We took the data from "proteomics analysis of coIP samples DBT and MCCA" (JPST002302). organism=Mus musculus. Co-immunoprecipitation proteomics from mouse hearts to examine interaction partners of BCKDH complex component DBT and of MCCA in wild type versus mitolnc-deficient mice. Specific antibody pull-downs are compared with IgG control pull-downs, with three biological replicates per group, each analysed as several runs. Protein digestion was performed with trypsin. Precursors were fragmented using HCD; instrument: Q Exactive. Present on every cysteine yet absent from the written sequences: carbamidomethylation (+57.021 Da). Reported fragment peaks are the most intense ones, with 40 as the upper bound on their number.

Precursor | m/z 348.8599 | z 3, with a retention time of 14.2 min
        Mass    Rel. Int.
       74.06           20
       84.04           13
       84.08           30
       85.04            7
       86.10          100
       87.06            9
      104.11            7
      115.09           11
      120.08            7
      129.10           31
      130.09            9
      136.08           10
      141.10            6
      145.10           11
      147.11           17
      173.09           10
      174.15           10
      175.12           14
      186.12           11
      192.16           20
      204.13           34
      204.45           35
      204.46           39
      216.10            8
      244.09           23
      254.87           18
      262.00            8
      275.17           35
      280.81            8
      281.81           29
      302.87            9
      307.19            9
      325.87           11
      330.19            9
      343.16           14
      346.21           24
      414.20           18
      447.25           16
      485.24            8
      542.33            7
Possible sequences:
1. NEVAALTAAGK (99%)
Modified residues: none; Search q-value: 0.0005; Organism: Mus musculus; Neutral mass: 1043.558 Da; Residues the ladder does not order: N1-E2
Peaks accounted for:
74.06: y1++
84.04: immonium E-H2O
84.08: immonium K-NH3
86.10: immonium L/I
87.06: a1
129.10: y1-H2O
130.09: y1-NH3
145.10: internal-TA-CO
147.11: y1
173.09: internal-TA
186.12: y2-H2O
204.13: y2
216.10: a2
244.09: b2
275.17: y3
307.19: y7-H2O++
343.16: b3
346.21: y4
414.20: b4
447.25: y5
485.24: b5
542.33: y6-H2O